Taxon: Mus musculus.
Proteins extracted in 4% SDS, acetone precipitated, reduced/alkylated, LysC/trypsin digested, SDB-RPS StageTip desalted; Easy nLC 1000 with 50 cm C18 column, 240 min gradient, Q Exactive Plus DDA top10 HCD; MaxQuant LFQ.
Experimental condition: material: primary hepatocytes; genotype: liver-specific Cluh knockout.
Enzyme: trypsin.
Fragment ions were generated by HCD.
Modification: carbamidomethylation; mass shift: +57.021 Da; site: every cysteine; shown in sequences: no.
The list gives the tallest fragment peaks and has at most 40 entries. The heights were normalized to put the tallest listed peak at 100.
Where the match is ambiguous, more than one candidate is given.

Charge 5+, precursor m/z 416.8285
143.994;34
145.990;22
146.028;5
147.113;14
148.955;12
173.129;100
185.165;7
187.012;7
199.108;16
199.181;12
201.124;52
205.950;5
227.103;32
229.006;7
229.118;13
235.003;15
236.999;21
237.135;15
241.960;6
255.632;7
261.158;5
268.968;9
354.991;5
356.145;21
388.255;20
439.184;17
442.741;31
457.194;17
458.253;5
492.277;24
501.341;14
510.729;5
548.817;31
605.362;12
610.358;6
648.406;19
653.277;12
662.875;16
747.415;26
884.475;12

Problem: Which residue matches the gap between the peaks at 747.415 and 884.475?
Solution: The spacing comes out at 137.060. That corresponds to histidine (H), residue mass 137.059.

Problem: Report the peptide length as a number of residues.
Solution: 18 amino acid residues.

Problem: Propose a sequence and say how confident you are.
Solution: SLPEETVDLIVHHTSFKK, probability 0.99

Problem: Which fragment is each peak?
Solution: y1 at 147.113, y5 at 610.358, y6 at 747.415, y7 at 884.475, y7^2 at 442.741, y8^2 at 492.277, y9^2 at 548.817, y10^2 at 605.362, y11^2 at 662.875, b2 at 201.124, a2 at 173.129, internal PE-CO at 199.108, internal PE at 227.103, internal DL at 229.118, internal VH at 237.135, internal PEE at 356.145, internal PEET at 457.194

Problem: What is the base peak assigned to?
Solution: m/z: 173.129 | Ion: a2 | Description: the first 2 residues (SL), charge 1+, minus CO